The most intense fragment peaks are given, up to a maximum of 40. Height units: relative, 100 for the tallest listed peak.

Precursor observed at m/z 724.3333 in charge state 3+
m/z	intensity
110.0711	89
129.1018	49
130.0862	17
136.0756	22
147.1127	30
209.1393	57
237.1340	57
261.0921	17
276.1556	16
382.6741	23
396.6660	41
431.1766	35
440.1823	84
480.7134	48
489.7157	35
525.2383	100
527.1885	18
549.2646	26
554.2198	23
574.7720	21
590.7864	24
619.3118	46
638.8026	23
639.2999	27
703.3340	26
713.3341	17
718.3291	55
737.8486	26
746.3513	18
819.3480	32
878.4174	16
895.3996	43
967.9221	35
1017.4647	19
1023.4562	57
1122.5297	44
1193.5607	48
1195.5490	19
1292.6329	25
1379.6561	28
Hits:
1. HVSDDTHSVAVQSQMSWEK (0.99)
PTMs: none; Theoretical neutral mass: 2169.9749 Da; Precursor error: +1.4 ppm; Backbone bonds with an ion: 13 of 18; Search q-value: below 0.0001; Precursor neutral mass: 2169.978 Da; Order taken from the database: S3-D5, T6-H7, S13-Q14, S16-W17
Labelled peaks: 110.0711 [immonium H], 129.1018 [y1-H2O], 130.0862 [y1-NH3], 147.1127 [y1], 209.1393 [a2], 237.1340 [b2], 276.1556 [y2], 396.6660 [b7(2+)], 431.1766 [b8-H2O(2+)], 440.1823 [b8(2+)], 480.7134 [b9-H2O(2+)], 489.7157 [b9(2+)], 525.2383 [b10(2+)], 549.2646 [y4], 554.2198 [b5], 574.7720 [b11(2+)], 638.8026 [b12(2+)], 639.2999 [b12(2+) M+1], 718.3291 [prec-H2O(3+)], 746.3513 [b14(2+)], 895.3996 [y7], 967.9221 [y17(2+)], 1017.4647 [y18(2+)], 1023.4562 [y8], 1122.5297 [y9], 1193.5607 [y10], 1292.6329 [y11], 1379.6561 [y12]

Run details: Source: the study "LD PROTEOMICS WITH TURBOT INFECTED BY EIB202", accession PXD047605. The origin of the sample is Scophthalmus maximus. Experimental condition: material: liver lipid droplets; time: 48 hours post-injection; treatment: PBS injection (control). The protein sample was treated with trypsin for digestion. Fragmentation was carried out by HCD, with Q Exactive HF as the instrument.